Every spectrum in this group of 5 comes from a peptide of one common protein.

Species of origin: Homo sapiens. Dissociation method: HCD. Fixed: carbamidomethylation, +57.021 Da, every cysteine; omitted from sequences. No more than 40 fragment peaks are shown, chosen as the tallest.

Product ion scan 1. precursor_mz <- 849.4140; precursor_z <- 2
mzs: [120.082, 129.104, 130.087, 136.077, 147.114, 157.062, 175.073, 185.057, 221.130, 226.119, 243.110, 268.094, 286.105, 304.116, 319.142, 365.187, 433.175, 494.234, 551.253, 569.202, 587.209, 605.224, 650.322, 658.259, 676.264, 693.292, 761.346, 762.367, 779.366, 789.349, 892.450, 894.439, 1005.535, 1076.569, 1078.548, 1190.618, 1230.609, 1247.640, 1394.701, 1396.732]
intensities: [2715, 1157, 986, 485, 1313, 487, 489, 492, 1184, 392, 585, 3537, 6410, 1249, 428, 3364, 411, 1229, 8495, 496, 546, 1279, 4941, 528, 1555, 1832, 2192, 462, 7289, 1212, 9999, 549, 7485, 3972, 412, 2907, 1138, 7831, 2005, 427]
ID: DSTFGNALIEVGESMK - 99%
Fragment matches: 120.082 -> F immonium | 129.104 -> y1-H2O | 130.087 -> y1-NH3 | 147.114 -> y1 | 175.073 -> a2 | 185.057 -> b2-H2O | 243.110 -> int GNA | 286.105 -> b3-H2O | 304.116 -> b3 | 319.142 -> int FGN | 365.187 -> y3 | 433.175 -> b4-H2O | 494.234 -> y4 | 551.253 -> y5 | 605.224 -> b6-NH3 | 650.322 -> y6 | 676.264 -> b7-NH3 | 693.292 -> b7 | 779.366 -> y7 | 789.349 -> b8-NH3 | 892.450 -> y8 | 1005.535 -> y9 | 1076.569 -> y10 | 1190.618 -> y11 | 1230.609 -> y12-NH3 | 1247.640 -> y12 | 1394.701 -> y13

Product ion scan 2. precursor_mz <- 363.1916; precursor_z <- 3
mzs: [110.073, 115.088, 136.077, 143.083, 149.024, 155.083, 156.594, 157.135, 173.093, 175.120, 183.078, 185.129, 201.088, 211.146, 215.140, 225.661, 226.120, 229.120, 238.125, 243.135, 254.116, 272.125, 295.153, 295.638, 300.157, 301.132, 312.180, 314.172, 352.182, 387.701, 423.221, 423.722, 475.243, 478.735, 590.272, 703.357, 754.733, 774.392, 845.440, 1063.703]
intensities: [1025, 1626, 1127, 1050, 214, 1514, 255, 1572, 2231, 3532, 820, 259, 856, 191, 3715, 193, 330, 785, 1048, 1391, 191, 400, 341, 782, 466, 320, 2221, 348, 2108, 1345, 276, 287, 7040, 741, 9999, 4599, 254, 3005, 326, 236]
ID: IEAALDYHR - 99%
Fragment matches: 110.073 -> H immonium | 115.088 -> int AA-CO | 136.077 -> Y immonium | 143.083 -> int AA | 156.594 -> y2++ | 157.135 -> int AL-CO | 173.093 -> int EA-CO | 175.120 -> y1 | 183.078 -> int EA-H2O | 185.129 -> int AL | 201.088 -> int EA | 215.140 -> a2 | 229.120 -> int LD | 238.125 -> y3++ | 243.135 -> b2 | 254.116 -> int EAA-H2O | 272.125 -> int EAA | 295.153 -> y2-NH3 | 295.638 -> y4++ | 300.157 -> int ALD | 301.132 -> int YH | 312.180 -> y2 | 314.172 -> b3 | 352.182 -> y5++ | 387.701 -> y6++ | 423.221 -> y7++ | 423.722 -> y7++ M+1 | 475.243 -> y3 | 478.735 -> y8-H2O++ | 590.272 -> y4 | 703.357 -> y5 | 774.392 -> y6 | 845.440 -> y7

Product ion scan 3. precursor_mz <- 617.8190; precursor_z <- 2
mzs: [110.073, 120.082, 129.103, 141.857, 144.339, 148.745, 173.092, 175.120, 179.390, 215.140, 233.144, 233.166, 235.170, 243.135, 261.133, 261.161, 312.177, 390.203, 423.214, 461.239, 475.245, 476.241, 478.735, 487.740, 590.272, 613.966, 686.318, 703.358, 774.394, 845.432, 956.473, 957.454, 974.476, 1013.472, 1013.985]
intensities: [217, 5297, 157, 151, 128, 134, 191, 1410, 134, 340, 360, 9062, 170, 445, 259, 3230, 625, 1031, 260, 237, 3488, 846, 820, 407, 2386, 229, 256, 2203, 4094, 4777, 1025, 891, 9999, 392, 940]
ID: FIEAALDYHR - 99%
Fragment matches: 110.073 -> H immonium | 120.082 -> F immonium | 175.120 -> y1 | 215.140 -> int IE-CO | 233.166 -> a2 | 243.135 -> int IE | 261.161 -> b2 | 312.177 -> y2 | 390.203 -> b3 | 423.214 -> y7++ | 461.239 -> b4 | 475.245 -> y3 | 478.735 -> y8-H2O++ | 487.740 -> y8++ | 590.272 -> y4 | 703.358 -> y5 | 774.394 -> y6 | 845.432 -> y7 | 956.473 -> y8-H2O | 957.454 -> y8-NH3 | 974.476 -> y8

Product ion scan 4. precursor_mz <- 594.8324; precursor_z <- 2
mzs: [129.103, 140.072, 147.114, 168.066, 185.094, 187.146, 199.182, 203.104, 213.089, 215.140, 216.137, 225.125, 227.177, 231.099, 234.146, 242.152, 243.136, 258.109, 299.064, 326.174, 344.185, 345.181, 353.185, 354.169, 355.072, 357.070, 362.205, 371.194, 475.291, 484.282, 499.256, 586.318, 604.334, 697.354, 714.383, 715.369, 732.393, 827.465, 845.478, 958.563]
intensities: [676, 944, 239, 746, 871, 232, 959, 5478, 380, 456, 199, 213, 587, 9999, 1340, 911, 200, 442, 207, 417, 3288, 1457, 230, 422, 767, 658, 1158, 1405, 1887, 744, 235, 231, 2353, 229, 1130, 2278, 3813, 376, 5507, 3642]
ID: TEILQELQSK - 99%
Fragment matches: 129.103 -> y1-H2O | 147.114 -> y1 | 199.182 -> int IL-CO | 203.104 -> a2 | 213.089 -> b2-H2O | 215.140 -> int EI-CO | 216.137 -> y2-H2O | 225.125 -> int EI-H2O | 227.177 -> int IL | 231.099 -> b2 | 234.146 -> y2 | 242.152 -> int LQ | 243.136 -> int EI | 258.109 -> int QE | 326.174 -> b3-H2O | 344.185 -> b3 | 345.181 -> y3-NH3 | 353.185 -> int LQE-H2O | 362.205 -> y3 | 371.194 -> int LQE | 475.291 -> y4 | 484.282 -> int EILQ | 499.256 -> int QELQ | 586.318 -> p-NH3++ | 604.334 -> y5 | 714.383 -> y6-H2O | 715.369 -> y6-NH3 | 732.393 -> y6 | 845.478 -> y7 | 958.563 -> y8

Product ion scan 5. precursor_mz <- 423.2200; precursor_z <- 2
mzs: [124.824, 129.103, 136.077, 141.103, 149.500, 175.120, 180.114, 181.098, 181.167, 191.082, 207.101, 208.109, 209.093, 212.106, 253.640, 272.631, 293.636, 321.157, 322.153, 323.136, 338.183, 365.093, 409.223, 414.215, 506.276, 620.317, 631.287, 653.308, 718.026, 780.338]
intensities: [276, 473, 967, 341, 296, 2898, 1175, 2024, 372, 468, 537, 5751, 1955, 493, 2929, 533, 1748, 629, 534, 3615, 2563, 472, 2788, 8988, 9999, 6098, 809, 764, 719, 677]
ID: QPNPAYR - 99%
Fragment matches: 136.077 -> Y immonium | 175.120 -> y1 | 208.109 -> b2-H2O | 209.093 -> b2-NH3 | 212.106 -> int PN | 253.640 -> y4++ | 321.157 -> y2-NH3 | 322.153 -> b3-H2O | 323.136 -> b3-NH3 | 338.183 -> y2 | 409.223 -> y3 | 414.215 -> p-H2O++ | 506.276 -> y4 | 620.317 -> y5 | 653.308 -> b6-H2O

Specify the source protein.
Endophilin-A3 (SH3GL3, Q99963).

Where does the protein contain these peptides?
QPNPAYR (59-65), DSTFGNALIEVGESMK (107-122), FIEAALDYHR (218-227), IEAALDYHR (219-227), TEILQELQSK (230-239).

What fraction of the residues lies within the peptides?
The peptides cover 43 of the 347 residues, i.e. 12%.